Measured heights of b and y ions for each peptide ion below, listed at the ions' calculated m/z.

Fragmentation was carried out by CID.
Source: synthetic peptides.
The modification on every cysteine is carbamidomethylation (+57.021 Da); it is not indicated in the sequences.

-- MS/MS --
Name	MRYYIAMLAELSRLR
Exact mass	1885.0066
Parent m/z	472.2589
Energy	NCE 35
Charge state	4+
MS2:
175.119/2 = y1
215.478/1 = y5(3+)
222.656/1 = y3(2+)
226.110/1 = b3(2+)
266.172/1 = y4(2+)
282.171/1 = y7(3+)
288.149/1 = b2
288.203/1 = y2
307.641/2 = b4(2+)
319.866/6 = y8(3+)
322.714/2 = y5(2+)
363.546/15 = y9(3+)
364.183/26 = b5(2+)
387.225/33 = y10(3+)
387.235/33 = y6(2+)
399.702/17 = b6(2+)
422.754/60 = y7(2+)
424.920/4 = y11(3+)
444.304/1 = y3
465.222/1 = b7(2+)
479.275/76 = y12(3+)
479.296/76 = y8(2+)
521.764/9 = b8(2+)
531.336/1 = y4
533.611/1 = b13(3+)
533.629/1 = y13(3+)
544.816/100 = y9(2+)
557.283/2 = b9(2+)
571.306/1 = b14(3+)
580.334/63 = y10(2+)
585.663/3 = y14(3+)
614.276/14 = b4
621.804/14 = b10(2+)
636.876/5 = y11(2+)
644.420/1 = y5
678.346/1 = b11(2+)
718.408/1 = y12(2+)
721.862/1 = b12(2+)
727.360/12 = b5
773.463/1 = y6
798.397/11 = b6
844.500/1 = y7
856.455/1 = b14(2+)
929.437/3 = b7
1042.521/1 = b8

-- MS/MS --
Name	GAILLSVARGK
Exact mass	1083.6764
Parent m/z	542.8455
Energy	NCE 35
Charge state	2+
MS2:
204.134/4 = y2
242.150/34 = b3
309.190/1 = y6(2+)
355.234/38 = b4
360.235/9 = y3
365.732/5 = y7(2+)
422.274/31 = y8(2+)
431.272/29 = y4
441.282/3 = b9(2+)
468.318/17 = b5
478.816/20 = y9(2+)
514.335/2 = y10(2+)
530.341/23 = y5
555.350/3 = b6
617.373/100 = y6
654.419/1 = b7
725.456/1 = b8
730.457/68 = y7
843.541/24 = y8
881.557/13 = b9
938.578/4 = b10
956.625/7 = y9

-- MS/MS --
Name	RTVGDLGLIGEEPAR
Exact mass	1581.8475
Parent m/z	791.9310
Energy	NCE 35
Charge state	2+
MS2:
246.156/1 = y2
258.156/1 = b2
343.209/20 = y3
350.193/1 = b7(2+)
357.224/1 = b3
386.203/1 = y7(2+)
414.246/2 = b4
442.745/1 = y8(2+)
463.277/1 = b9(2+)
471.256/1 = y9(2+)
472.251/18 = y4
529.273/70 = b5
556.309/1 = b11(2+)
585.312/1 = y11(2+)
601.294/1 = y5
642.357/3 = b6
658.315/5 = y6
669.357/1 = b13(2+)
699.378/1 = b7
704.875/1 = b14(2+)
713.880/1 = y14(2+)
771.400/6 = y7
812.462/5 = b8
884.484/2 = y8
925.547/8 = b9
941.505/7 = y9
982.568/3 = b10
1054.589/100 = y10
1111.611/28 = b11
1169.616/2 = y11
1226.638/2 = y12
1240.653/32 = b12
1325.706/4 = y13
1337.706/1 = b13
1408.743/6 = b14
1426.754/9 = y14

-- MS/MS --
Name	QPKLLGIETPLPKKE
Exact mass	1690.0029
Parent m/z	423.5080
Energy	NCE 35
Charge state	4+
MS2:
148.060/2 = y1
167.773/1 = y4(3+)
226.119/7 = b2
234.152/1 = b4(2+)
251.155/13 = y4(2+)
271.501/1 = y7(3+)
276.155/6 = y2
290.694/1 = b5(2+)
307.697/1 = y5(2+)
314.515/3 = y8(3+)
319.205/1 = b6(2+)
352.210/36 = y9(3+)
354.214/14 = b3
356.224/14 = y6(2+)
371.217/23 = y10(3+)
375.747/1 = b7(2+)
404.250/3 = y3
406.747/24 = y7(2+)
408.911/10 = y11(3+)
440.269/1 = b8(2+)
446.606/2 = y12(3+)
471.269/100 = y8(2+)
472.626/58 = b13(3+)
489.304/1 = y13(3+)
490.792/1 = b9(2+)
501.303/81 = y4
515.324/34 = b14(3+)
521.655/4 = y14(3+)
527.811/23 = y9(2+)
539.319/1 = b10(2+)
556.322/74 = y10(2+)
580.382/1 = b5
595.861/1 = b11(2+)
612.864/4 = y11(2+)
614.387/2 = y5
637.403/1 = b6
644.387/1 = b12(2+)
669.406/1 = y12(2+)
708.435/1 = b13(2+)
711.440/7 = y6
733.453/4 = y13(2+)
750.487/1 = b7
772.482/1 = b14(2+)
812.488/1 = y7
941.530/1 = y8
1077.630/1 = b10

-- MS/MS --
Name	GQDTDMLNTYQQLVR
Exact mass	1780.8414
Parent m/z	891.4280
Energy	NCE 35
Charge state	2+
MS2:
274.187/7 = y2
301.114/2 = b3
387.271/15 = y3
402.162/5 = b4
511.275/2 = y8(2+)
515.330/32 = y4
517.189/12 = b5
567.817/5 = y9(2+)
633.337/4 = y10(2+)
643.389/50 = y5
648.229/14 = b6
741.375/6 = y12(2+)
761.313/46 = b7
806.452/52 = y6
862.917/17 = y14(2+)
875.356/23 = b8
907.500/46 = y7
976.404/15 = b9
1021.543/100 = y8
1134.627/47 = y9
1139.467/9 = b10
1265.667/25 = y10
1267.526/15 = b11
1380.694/13 = y11
1395.584/9 = b12
1481.742/5 = y12
1508.669/11 = b13
1596.769/5 = y13
1607.737/20 = b14